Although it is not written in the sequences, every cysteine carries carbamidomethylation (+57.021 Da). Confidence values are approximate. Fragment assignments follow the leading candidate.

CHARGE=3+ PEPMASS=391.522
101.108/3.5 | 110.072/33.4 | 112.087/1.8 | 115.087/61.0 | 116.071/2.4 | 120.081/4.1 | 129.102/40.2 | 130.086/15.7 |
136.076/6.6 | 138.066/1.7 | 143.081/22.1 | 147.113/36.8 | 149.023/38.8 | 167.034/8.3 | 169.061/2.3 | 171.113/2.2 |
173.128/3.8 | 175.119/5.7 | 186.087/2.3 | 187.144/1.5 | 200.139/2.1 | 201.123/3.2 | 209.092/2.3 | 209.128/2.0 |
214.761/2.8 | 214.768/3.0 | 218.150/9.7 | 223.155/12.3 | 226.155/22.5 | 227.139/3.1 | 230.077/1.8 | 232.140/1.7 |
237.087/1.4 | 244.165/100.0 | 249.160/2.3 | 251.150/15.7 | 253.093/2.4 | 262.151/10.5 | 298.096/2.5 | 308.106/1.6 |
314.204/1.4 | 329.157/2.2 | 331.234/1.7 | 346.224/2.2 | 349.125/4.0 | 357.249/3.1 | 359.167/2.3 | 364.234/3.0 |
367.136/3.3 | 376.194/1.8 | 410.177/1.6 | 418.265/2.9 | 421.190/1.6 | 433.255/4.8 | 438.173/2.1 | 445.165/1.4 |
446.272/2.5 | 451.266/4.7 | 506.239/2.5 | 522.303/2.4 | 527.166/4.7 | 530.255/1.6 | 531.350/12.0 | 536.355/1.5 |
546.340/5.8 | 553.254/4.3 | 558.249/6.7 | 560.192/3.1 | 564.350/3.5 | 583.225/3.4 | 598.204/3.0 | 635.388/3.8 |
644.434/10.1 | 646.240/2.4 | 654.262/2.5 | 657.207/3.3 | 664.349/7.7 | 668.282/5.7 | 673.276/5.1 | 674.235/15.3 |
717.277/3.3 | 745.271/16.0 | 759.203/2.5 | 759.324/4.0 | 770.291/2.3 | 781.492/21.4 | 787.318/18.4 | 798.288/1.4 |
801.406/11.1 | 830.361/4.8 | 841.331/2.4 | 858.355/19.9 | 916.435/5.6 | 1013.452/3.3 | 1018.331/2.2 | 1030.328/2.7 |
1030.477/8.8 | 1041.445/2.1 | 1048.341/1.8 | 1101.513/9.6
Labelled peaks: 147.113 (y1), 244.165 (y2), 357.249 (y3), 664.349 (y5), 801.406 (y6), 916.435 (y7), 1030.477 (y8), 1101.513 (y9), 143.081 (b2), 129.102 (y1-H2O), 130.086 (y1-NH3), 226.155 (y2-H2O), 227.139 (y2-NH3), 1013.452 (y8-NH3), 115.087 (a2), 186.087 (internal AN), 230.077 (internal ND), 253.093 (internal DH), 298.096 (internal HC), 308.106 (internal CF), 367.136 (internal NDH), 421.190 (internal CFI), 438.173 (internal ANDH), 445.165 (internal HCF), 527.166 (internal NDHC), 558.249 (internal HCFI), 560.192 (internal DHCF), 101.108 (immonium K), 110.072 (immonium H), 120.081 (immonium F)
Ranking:
- AANDHCFIPK (99%)
Mods: only the fixed ones
Formula: C51H77N15O15S
Monoisotopic mass: 1171.5444 Da
Intensity explained: 53%
Backbone bonds with an ion: 8 of 9
Protein: Pre-mRNA-processing factor 17 (LOC104237457, A0A1U7XSP7)
Precursor neutral mass: 1171.544 Da
Order not fixed by the main ion series: C6-F7

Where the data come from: The sample analysed here came from Nicotiana benthamiana. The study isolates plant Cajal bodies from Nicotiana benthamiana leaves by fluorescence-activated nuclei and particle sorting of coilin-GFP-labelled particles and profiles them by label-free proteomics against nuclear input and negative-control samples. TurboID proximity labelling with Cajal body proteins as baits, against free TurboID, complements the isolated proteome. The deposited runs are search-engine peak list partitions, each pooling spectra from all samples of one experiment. Sample conditions: material: leaf; extract: streptavidin-enriched biotinylated proteins; treatment: biotin labelling; method: Q Exactive HF, top7; pooled peak list. Peptides were produced with trypsin as the protease. Fragment m/z values are singly charged equivalents where a charge could be assigned, and as recorded otherwise.